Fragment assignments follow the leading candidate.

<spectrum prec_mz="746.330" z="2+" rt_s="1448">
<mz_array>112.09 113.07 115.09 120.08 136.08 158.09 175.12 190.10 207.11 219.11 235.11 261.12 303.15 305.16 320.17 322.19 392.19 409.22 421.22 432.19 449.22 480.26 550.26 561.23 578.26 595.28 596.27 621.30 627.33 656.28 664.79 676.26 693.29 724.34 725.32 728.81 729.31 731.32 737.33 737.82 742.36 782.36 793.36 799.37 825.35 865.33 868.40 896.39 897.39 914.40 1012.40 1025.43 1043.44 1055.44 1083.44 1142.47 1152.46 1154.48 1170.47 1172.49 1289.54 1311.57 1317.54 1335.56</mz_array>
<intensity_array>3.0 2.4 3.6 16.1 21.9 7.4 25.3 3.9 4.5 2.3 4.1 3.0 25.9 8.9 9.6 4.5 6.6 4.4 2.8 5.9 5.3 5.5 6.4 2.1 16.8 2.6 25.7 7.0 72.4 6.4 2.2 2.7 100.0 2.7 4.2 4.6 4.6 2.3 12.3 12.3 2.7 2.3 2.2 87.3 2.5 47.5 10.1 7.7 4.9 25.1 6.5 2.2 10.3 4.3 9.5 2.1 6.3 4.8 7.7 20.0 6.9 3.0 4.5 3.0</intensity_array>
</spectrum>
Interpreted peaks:
y1: 175.12
y2: 322.19
y3: 409.22
y4: 480.26
y5: 627.33
y6: 742.36
y7: 799.37
y8: 914.40
y9: 1043.44
y10: 1172.49
y11++: 664.79
b2: 320.17
b3: 449.22
b4: 578.26
b5: 693.29
b7: 865.33
b8: 1012.40
b9: 1083.44
b10: 1170.47
b11: 1317.54
y1-NH3: 158.09
y2-NH3: 305.16
y3-NH3: 392.19
y6-H2O: 724.34
y6-NH3: 725.32
y8-H2O: 896.39
y9-H2O: 1025.43
y10-H2O: 1154.48
y11-NH3: 1311.57
y11-NH3++: 656.28
b2-NH3: 303.15
b3-NH3: 432.19
b4-NH3: 561.23
b5-NH3: 676.26
b10-H2O: 1152.46
a3: 421.22
a4: 550.26
a9: 1055.44
a10: 1142.47
a11: 1289.54
parent-H2O++: 737.33
parent-NH3++: 737.82
internal SF-CO: 207.11
internal FA: 219.11
internal SF: 235.11
immonium R-NH3: 112.09
immonium F: 120.08
immonium Y: 136.08
Putative peptide: YREEN[+0.9840]GDFASFR (0.99)
Modified residues: deamidation on N5 | Cleavages seen: 11 of 11 | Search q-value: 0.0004 | Measured neutral mass: 1490.645 Da

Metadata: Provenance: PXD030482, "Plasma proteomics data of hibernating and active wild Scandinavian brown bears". In terms of species, the sample is from Ursus arctos arctos. Sample details: material: blood plasma (EDTA); extract: 50K MWCO filter permeate. For digestion, trypsin was used. Note that the data were acquired on Q Exactive HF with HCD fragmentation.